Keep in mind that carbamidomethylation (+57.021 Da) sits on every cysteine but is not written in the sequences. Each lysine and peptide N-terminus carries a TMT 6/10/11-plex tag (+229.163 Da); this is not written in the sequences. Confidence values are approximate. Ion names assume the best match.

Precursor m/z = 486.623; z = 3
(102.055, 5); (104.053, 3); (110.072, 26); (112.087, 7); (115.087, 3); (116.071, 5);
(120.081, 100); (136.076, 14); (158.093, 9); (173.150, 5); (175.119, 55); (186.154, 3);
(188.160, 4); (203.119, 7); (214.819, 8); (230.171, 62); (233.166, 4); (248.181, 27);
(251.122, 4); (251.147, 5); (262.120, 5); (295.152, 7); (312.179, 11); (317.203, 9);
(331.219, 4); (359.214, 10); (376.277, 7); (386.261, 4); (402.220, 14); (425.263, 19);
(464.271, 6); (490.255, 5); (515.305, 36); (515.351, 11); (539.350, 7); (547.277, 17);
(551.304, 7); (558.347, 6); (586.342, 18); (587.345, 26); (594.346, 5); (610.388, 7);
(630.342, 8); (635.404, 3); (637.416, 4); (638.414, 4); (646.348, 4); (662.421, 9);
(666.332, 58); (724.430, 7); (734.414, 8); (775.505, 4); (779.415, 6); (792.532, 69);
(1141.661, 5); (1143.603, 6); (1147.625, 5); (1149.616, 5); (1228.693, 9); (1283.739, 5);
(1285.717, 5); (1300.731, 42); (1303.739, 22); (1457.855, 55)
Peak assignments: 175.119 is y1; 792.532 is y4; 1141.661 is y7; 317.203 is b1; 464.271 is b2; 551.304 is b3; 666.332 is b4; 779.415 is b5; 1283.739 is b7; 158.093 is y1-NH3; 515.351 is y2-NH3; 662.421 is y3-NH3; 775.505 is y4-NH3; 1457.855 is prec; 112.087 is immonium R-NH3; 120.081 is immonium F; 230.171 is cleaved tag
Putative peptide: SFSDLFKR
How sure: 99%
Monoisotopic mass: 1456.8444 Da
Explained intensity: 51%
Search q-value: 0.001
Taxon: Homo sapiens
Stretches of unproven order: F6-K7

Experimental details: The sample comes from Homo sapiens. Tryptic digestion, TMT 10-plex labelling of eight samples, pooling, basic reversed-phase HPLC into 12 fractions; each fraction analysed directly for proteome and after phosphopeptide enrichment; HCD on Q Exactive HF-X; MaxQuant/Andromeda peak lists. The sample: strain: iPSC line with NKX2-1 GFP and SFTPC tdTomato reporters; material: iPSC-derived alveolar epithelial type 2 cells; genotype: doxycycline-inducible KRAS G12D in AAVS1; extract: whole proteome; tmt mix: doxycycline vs vehicle. Proteins were digested with trypsin. Recorded on Q Exactive HF-X. The peak lists were processed by MaxQuant, which moves fragments of known charge to their 1+ m/z.